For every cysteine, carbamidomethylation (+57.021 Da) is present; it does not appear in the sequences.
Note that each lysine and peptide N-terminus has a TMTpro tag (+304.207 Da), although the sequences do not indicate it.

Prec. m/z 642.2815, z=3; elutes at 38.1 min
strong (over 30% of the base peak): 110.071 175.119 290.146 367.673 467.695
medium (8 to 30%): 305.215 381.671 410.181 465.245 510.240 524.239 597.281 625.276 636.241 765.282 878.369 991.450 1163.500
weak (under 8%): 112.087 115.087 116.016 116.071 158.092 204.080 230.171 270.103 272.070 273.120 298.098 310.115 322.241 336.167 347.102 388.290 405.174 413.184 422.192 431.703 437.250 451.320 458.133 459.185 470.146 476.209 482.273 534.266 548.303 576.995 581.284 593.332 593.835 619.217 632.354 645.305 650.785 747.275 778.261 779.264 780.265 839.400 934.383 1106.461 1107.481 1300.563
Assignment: CCHGDLLECADDR [0.99]
Modified residues: only the fixed ones; Molecular formula: C69[13C]7H122N22[15N]2O28S3; Monoisotopic mass: 1923.8198 Da; Mass error: +1.5 ppm; Explained intensity: 77%; Measured neutral mass: 1923.823 Da; Order not fixed by the main ion series: none
Fragment assignments: 110.071 (Imm-H) | 112.087 (Imm-R-NH3) | 158.092 (y1-NH3) | 175.119 (y1) | 270.103 (CH-CO internal) | 273.120 (y2-NH3) | 290.146 (y2) | 298.098 (CH internal) | 305.215 (tag ion) | 310.115 (HGD internal) | 347.102 (CAD internal) | 381.671 (b3^2) | 405.174 (y3) | 410.181 (b4^2) | 437.250 (a1) | 459.185 (y4-NH3) | 465.245 (b1) | 467.695 (b5^2) | 470.146 (CHGD internal) | 476.209 (y4) | 524.239 (b6^2) | 597.281 (a2) | 619.217 (y5-NH3) | 625.276 (b2) | 636.241 (y5) | 645.305 (b8^2) | 650.785 (y11^2) | 747.275 (y6-H2O) | 765.282 (y6) | 878.369 (y7) | 934.383 (b5) | 991.450 (y8) | 1163.500 (y10) | 1300.563 (y11)

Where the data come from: The sample is from Homo sapiens. Experimental condition: strain: HEC-50B; material: cells; time: 12 days culture; extract: phosphopeptides (Fe-NTA enrichment); mixed conditions: wild type and MAPK14 knockout, 2D monolayer and 3D spheroid; fraction: 4. Proteolysis was carried out with trypsin. Spectra were recorded on Orbitrap Exploris 480 using HCD fragmentation.